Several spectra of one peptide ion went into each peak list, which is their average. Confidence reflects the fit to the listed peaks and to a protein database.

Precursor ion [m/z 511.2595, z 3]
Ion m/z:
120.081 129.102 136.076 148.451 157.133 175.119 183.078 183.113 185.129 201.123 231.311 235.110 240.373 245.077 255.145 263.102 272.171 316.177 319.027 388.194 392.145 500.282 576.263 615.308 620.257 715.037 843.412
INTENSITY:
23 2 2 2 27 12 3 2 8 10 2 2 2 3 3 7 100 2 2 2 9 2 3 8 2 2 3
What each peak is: 175.119 = y1, 272.171 = y2, 500.282 = y4, 615.308 = y5, 843.412 = y7, 185.129 = b2, 576.263 = b5, 255.145 = y2-NH3, 157.133 = a2, 235.110 = int FD-CO, 245.077 = int DE, 263.102 = int FD, 392.145 = int FDE, 120.081 = immonium F
Interpretation: AIFDELDIDIDPR
Match probability: 0.99
Monoisotopic mass: 1530.7566 Da | Explained intensity: 86% | Bonds covered: 7 of 12 | Organism: Escherichia coli | Order taken from the database: A1-I2, F3-E5, D7-I8, I10-D11

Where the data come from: The sample is from Escherichia coli. Acquired with HCD fragmentation.